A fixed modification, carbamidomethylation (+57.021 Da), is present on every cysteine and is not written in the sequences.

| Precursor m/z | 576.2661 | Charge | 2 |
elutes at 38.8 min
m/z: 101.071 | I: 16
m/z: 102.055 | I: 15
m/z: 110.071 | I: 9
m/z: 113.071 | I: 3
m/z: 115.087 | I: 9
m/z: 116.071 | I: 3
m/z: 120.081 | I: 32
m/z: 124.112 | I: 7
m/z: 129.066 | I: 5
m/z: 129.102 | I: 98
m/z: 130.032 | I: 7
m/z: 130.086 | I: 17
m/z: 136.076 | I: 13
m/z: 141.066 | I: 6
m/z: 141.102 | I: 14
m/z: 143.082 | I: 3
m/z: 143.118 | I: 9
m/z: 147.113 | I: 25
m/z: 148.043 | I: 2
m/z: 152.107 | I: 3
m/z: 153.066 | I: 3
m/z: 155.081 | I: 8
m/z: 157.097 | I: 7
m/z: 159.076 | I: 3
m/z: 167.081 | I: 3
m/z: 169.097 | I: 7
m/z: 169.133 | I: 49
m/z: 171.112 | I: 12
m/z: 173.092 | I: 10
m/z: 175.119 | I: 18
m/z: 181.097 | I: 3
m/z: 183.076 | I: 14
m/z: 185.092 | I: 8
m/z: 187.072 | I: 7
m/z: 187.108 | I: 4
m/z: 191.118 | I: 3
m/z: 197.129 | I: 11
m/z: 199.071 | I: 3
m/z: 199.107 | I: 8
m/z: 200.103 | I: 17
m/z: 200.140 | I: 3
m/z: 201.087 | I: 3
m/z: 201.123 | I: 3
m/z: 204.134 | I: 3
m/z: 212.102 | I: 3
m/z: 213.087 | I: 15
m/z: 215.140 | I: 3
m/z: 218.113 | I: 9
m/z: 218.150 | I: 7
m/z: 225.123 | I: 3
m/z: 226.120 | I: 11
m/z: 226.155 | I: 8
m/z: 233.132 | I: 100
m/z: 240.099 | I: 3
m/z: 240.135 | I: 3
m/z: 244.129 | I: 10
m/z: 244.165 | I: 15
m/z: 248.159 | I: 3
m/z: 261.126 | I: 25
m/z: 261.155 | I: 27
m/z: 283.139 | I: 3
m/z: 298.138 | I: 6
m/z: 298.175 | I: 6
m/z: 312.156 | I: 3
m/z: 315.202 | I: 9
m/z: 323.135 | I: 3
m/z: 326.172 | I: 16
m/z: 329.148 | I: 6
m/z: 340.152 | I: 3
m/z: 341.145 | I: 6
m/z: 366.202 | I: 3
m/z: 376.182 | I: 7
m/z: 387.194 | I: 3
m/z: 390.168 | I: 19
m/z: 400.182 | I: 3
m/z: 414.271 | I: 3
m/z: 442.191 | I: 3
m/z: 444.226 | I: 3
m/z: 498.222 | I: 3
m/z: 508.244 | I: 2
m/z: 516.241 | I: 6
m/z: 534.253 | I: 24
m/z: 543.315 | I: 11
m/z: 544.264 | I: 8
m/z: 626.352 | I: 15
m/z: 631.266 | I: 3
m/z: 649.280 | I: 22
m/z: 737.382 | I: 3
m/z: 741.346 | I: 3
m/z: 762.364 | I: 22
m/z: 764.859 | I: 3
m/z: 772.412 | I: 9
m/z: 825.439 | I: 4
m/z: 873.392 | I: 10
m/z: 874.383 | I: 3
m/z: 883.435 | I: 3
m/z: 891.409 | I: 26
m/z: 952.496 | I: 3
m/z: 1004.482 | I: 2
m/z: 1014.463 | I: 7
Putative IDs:
* M[+15.9949]IELDGTDNK - 99%
Modified residues: oxidation on M1 | Elemental formula: C46H78N12O20S | Monoisotopic mass: 1150.5176 Da | Error: +0.0 ppm | Share of listed intensity explained: 48% | Cleavages seen: 8 of 9 | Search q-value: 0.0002 | Taxon: Chlorella vulgaris | Measured neutral mass: 1150.518 Da
Peak labels: 147.113: y1; 261.155: y2; 376.182: y3; 534.253: y5; 649.280: y6; 762.364: y7; 891.409: y8; 1004.482: y9; 261.126: b2; 390.168: b3; 129.102: y1-18; 130.086: y1-17; 244.129: y2-17; 516.241: y5-18; 631.266: y6-18; 873.392: y8-18; 874.383: y8-17; 197.129: b2-64; 326.172: b3-64; 233.132: a2; 544.264: precursor-64^2+; 102.055: imm. E

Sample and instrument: The sample was taken from Chlorella vulgaris. Pellets bead-homogenised in TRIS/NaCl/TCEP buffer with CHAPS rinse; acetone precipitation, TCEP reduction, iodoacetamide alkylation, trypsin digestion, C18 stage-tip desalting; nano-LC reversed-phase C18 245 min gradient on Q Exactive, DDA Top10 HCD, label-free. Sample details: material: whole cells; treatment: spark discharge; extract: pellet; time: directly processed. Proteolysis was carried out with trypsin. These are HCD spectra acquired on Q Exactive.